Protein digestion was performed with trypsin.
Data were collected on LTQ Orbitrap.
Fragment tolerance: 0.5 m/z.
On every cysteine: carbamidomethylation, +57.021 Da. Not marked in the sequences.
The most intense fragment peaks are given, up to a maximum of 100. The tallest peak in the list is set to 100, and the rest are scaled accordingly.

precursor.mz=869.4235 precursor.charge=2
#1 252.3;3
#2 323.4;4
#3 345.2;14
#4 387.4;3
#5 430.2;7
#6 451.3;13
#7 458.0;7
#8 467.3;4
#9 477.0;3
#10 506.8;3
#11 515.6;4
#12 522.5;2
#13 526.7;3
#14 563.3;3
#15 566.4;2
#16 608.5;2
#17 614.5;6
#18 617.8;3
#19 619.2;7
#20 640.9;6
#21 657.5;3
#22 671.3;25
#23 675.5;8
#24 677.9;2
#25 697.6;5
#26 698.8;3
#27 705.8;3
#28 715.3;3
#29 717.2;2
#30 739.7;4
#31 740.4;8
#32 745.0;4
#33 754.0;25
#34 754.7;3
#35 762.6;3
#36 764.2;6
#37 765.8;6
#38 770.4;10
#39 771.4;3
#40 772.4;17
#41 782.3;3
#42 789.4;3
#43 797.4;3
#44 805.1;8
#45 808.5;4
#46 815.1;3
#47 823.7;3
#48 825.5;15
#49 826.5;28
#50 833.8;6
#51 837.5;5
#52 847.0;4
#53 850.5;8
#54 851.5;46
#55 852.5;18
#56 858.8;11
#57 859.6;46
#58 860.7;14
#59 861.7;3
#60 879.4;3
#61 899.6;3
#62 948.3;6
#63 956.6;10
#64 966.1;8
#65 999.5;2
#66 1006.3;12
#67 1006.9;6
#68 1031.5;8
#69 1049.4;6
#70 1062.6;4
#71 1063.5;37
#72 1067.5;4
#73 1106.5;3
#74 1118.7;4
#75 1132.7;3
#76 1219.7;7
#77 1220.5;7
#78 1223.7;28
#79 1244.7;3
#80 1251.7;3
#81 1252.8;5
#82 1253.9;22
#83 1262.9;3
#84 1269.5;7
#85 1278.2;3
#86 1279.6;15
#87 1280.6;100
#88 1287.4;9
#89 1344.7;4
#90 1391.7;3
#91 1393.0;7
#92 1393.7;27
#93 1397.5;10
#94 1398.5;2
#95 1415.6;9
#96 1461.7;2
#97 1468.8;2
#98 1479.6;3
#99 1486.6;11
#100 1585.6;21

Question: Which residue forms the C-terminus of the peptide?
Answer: It is lysine (K).

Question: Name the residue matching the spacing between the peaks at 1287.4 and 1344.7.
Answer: The observed gap, 57.3, agrees with the residue mass of glycine (G), 57.0.

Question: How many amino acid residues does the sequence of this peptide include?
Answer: It contains 17 residues.

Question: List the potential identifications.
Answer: ACLIGCGFSTGYGAAVK[Label:13C(6)], probability 99%

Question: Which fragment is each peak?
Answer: 252.3 y2; 323.4 y3; 451.3 y5; 614.5 y6; 671.3 y7; 772.4 y8; 859.6 y9; 1006.3 y10; 1063.5 y11; 1223.7 y12; 1280.6 y13; 1393.7 y14; 754.0 y15++; 345.2 b3; 675.5 b6; 879.4 b8; 1067.5 b10; 1287.4 b12; 1344.7 b13; 1415.6 b14; 1486.6 b15; 1585.6 b16; 948.3 b9-H2O; 1106.5 b11-H2O; 1269.5 b12-H2O; 1397.5 b14-H2O; 851.5 a8; 1398.5 b14-H2O isotope

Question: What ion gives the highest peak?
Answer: The peak at m/z 1280.6 is the ion y13, which here means the last 13 residues (GCGFSTGYGAAVK), charge 1+.

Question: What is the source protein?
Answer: All-trans-retinol dehydrogenase [NAD(+)] ADH7 (Adh7, Q64437), residues 169 to 185.

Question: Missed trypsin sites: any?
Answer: None were missed.